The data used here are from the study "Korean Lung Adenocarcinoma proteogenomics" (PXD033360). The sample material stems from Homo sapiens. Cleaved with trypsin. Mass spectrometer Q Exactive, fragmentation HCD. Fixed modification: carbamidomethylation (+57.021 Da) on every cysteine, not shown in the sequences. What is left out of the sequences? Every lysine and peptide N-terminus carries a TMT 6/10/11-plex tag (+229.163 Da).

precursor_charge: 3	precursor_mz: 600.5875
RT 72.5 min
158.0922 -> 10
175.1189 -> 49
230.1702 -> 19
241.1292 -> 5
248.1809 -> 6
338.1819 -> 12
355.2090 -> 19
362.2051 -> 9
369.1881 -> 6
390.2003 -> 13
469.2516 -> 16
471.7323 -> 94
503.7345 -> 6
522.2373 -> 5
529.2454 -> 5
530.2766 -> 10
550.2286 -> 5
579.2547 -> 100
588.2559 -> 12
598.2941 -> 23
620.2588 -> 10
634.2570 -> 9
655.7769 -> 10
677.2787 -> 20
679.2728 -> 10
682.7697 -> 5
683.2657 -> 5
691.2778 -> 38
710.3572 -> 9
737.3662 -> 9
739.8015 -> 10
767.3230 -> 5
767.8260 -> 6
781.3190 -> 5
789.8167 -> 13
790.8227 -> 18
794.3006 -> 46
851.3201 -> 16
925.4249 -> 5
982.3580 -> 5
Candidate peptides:
  CCEDGMRENPM(ox)R [confident]
PTMs: oxidation on M11; Formula: C65[13C]4H115N22[15N]O25S4; Explained intensity: 75%; Cleavages seen: 10 of 11; From protein: Complement C3 (C3, P01024); Residues: 693-704; Residues the ladder does not order: R7-E8
Peaks accounted for: precursor-CH4SO 3+ (579.2547), y8-CH4SO 2+ (471.7323), y1 (175.1189), b4 (794.3006), b9 2+ (691.2778), y5-CH4SO (598.2941), y3-CH4SO (355.2090), intact tag (230.1702), y4-CH4SO (469.2516), b5 (851.3201), b1 (390.2003), b3 (679.2728), y1-NH3 (158.0922), b10 2+ (739.8015), b8 2+ (634.2570), a1 (362.2051), y8 2+ (503.7345), b9-NH3 2+ 13C (683.2657), b2 (550.2286), a2 (522.2373), b6 (982.3580), b9-NH3 2+ (682.7697)